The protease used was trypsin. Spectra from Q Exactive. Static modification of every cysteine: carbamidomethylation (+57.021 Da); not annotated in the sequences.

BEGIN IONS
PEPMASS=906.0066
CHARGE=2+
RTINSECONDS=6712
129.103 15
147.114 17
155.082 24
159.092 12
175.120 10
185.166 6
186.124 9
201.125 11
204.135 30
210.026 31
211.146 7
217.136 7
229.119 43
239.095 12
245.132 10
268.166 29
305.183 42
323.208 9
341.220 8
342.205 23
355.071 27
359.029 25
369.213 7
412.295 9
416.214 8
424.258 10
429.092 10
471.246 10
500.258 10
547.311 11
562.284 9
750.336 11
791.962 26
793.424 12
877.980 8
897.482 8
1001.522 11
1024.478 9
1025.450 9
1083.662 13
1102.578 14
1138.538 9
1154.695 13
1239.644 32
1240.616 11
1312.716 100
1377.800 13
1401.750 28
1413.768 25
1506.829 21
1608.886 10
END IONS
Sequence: VEIEWAGRPLILETGK, 99%
Formula: C83H135N21O24 | Calculated monoisotopic mass: 1809.9989 Da | Error: -0.1 ppm | Intensity explained: 36% | Bond coverage: 10 of 15 | Neutral mass: 1809.999 Da
Assigned peaks: 129.103: y1-H2O | 147.114: y1 | 159.092: W immonium | 186.124: y2-H2O | 201.125: a2 | 204.135: y2 | 229.119: b2 | 305.183: y3 | 342.205: b3 | 416.214: y4-H2O | 471.246: b4 | 547.311: y5 | 791.962: y14^2 | 1083.662: y10 | 1154.695: y11 | 1377.800: b12 | 1506.829: b13